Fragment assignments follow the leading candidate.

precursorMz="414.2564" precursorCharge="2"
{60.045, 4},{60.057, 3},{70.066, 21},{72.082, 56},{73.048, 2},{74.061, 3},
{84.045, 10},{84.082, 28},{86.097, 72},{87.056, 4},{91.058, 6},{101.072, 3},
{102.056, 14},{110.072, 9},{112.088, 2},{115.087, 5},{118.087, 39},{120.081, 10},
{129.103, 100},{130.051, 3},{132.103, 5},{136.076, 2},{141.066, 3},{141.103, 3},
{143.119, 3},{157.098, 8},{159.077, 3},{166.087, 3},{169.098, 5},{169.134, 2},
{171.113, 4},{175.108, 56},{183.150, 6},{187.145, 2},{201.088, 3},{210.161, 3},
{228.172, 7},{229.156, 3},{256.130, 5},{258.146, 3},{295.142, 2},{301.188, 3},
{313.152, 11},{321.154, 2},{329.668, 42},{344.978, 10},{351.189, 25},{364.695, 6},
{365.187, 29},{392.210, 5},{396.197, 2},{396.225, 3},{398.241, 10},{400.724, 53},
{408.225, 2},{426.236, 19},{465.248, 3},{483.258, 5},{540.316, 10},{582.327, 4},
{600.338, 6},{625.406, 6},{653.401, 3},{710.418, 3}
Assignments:
m/z 118.087: y1 +V
m/z 175.108: y2 +G
m/z 600.338: y7
m/z 228.172: b2 +KV
m/z 540.316: b6
m/z 653.401: b7 +L
m/z 710.418: b8 +G
m/z 157.098: y2-H2O
m/z 582.327: y7-H2O
m/z 210.161: b2-H2O
m/z 625.406: a7
m/z 256.130: internal PAS
m/z 258.146: internal SGL
m/z 313.152: internal PASG
m/z 426.236: internal PASGL
m/z 483.258: internal PASGLG
m/z 60.045: imm S
m/z 70.066: imm P
m/z 72.082: imm V
m/z 84.082: imm K-NH3
m/z 86.097: imm L/I
What it could be:
1) KVPASGLGV (probable)
Modifications: none; Monoisotopic mass: 826.4913 Da; Precursor error: +8.4 ppm; Bonds covered: 4 of 8; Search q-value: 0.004; Source protein: Ankyrin repeat domain-containing protein 27 (ANKRD27, Q96NW4); Residues: 729-737; Precursor neutral mass: 826.498 Da; Order taken from the database: K1-V2, P3-G6

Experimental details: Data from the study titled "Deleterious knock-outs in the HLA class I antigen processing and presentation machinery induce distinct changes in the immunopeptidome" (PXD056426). The sample derives from Homo sapiens. Sample conditions: strain: HAP1; material: cultured cells; extract: HLA class I immunopeptides (W6/32 immunoprecipitation). The peptides under study were measured in the absence of a protease digestion step. Precursors were fragmented using HCD; instrument: Q Exactive HF.